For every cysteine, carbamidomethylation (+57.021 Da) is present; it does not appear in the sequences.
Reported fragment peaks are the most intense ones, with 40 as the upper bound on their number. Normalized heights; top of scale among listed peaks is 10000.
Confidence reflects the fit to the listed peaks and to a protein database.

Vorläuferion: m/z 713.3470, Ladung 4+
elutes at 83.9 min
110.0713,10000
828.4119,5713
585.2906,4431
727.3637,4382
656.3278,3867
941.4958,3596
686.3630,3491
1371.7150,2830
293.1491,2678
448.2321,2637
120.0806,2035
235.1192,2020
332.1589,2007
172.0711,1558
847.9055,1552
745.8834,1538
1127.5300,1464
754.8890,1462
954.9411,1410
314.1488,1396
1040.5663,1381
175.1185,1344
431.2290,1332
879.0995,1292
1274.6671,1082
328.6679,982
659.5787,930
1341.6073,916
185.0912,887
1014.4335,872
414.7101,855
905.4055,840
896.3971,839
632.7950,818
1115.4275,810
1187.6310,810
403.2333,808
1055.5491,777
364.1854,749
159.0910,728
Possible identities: {"KDASGITCGGIYIGGCWILTAAHCLR": "fairly high"}
Mods: only the fixed ones | Molecular formula: C123H196N36O36S3 | Monoisotopic mass: 2849.3775 Da | Error: -6.5 ppm | Cleavages seen: 7 of 25 | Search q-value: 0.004 | From protein: Complement factor I (CFI, P05156) | Taxon: Homo sapiens | Neutral mass: 2849.359 Da
Interpreted peaks:
mz,ion
175.1185,y(1)
448.2321,y(3)
585.2906,y(4)
293.1491,y(4)^2
656.3278,y(5)
328.6679,y(5)^2
727.3637,y(6)
364.1854,y(6)^2
828.4119,y(7)
414.7101,y(7)^2
941.4958,y(8)
110.0713,imm. H
159.0910,imm. W

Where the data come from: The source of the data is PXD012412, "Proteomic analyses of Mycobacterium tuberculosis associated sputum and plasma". The study covers Mycobacterium tuberculosis and Homo sapiens. Recorded for this sample: extract: FASP tryptic digest. Proteolytic enzyme: trypsin. Precursors were fragmented using HCD; instrument: Q Exactive.